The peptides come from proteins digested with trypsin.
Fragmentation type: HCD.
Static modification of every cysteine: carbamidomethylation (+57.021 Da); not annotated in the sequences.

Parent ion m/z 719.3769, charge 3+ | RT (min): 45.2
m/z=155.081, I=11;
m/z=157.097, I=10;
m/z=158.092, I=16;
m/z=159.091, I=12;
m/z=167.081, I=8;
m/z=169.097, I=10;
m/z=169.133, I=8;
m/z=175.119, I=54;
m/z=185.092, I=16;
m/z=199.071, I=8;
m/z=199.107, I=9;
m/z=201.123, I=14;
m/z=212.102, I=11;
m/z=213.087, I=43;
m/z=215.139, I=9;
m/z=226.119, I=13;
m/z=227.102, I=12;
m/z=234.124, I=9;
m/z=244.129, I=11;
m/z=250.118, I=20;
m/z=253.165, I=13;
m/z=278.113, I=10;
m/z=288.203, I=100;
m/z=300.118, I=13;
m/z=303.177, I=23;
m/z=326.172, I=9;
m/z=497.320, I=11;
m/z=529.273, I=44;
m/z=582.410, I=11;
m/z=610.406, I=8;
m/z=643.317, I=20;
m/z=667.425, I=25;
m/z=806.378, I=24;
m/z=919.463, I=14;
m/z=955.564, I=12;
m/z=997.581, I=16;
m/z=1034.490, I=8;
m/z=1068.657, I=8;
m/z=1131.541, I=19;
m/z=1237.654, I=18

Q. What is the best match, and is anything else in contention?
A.
* LRLNIGPSSSPDIYNPEAGR (99%)

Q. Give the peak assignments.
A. 175.119 = y1, 529.273 = y5, 213.087 = PD internal, 667.425 = b6, 806.378 = y7, 303.177 = y3, 643.317 = y6, 250.118 = YN-CO internal, 1131.541 = y10, 1237.654 = b12, 185.092 = PS internal, 158.092 = y1-NH3, 919.463 = y8, 300.118 = SPD internal, 253.165 = b2-NH3, 227.102 = PE internal, 155.081 = GP internal, 497.320 = b4, 212.102 = NP internal, 582.410 = a5, 157.097 = PS-CO internal, 278.113 = YN internal, 326.172 = PDI internal, 199.107 = PE-CO internal, 167.081 = PS-H2O internal, 610.406 = b5, 1034.490 = y9

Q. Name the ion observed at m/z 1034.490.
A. The annotation at m/z 1034.490 is y9, which stands for the last 9 residues (DIYNPEAGR), charge 1+.

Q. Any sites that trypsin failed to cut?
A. n = 1; after R2.

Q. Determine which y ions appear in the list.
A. y1, y3, y5, y6, y7, y8, y9 and y10.